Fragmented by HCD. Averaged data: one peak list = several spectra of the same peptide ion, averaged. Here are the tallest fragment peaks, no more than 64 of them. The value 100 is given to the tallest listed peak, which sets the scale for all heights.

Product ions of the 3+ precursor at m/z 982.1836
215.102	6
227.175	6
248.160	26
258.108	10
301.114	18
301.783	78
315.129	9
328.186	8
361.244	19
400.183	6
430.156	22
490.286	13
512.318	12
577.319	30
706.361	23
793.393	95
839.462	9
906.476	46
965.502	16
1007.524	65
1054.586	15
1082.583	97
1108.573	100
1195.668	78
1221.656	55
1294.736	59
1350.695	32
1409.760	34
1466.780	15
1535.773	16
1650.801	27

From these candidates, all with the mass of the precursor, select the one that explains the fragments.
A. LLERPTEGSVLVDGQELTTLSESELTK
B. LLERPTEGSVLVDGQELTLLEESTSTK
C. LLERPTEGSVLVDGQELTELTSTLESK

LLERPTEGSVLVDGQELTTLSESELTK, choice A. Matched b and y ions per candidate: 21 for A, 15 for B and 15 for C.

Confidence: confident
Fragment matches: int(VD) at 215.102 | b2 at 227.175 | y2 at 248.160 | int(QE) at 258.108 | int(DGQ) at 301.114 | int(GQE) at 315.129 | int(LVD) at 328.186 | y3 at 361.244 | int(VDGQ) at 400.183 | int(DGQE) at 430.156 | y4 at 490.286 | b4 at 512.318 | y5 at 577.319 | y6 at 706.361 | y7 at 793.393 | b7 at 839.462 | y8 at 906.476 | b9-H2O at 965.502 | y9 at 1007.524 | a10 at 1054.586 | b10 at 1082.583 | y10 at 1108.573 | b11 at 1195.668 | y11 at 1221.656 | b12 at 1294.736 | y12 at 1350.695 | b13 at 1409.760 | b14 at 1466.780 | y14 at 1535.773 | y15 at 1650.801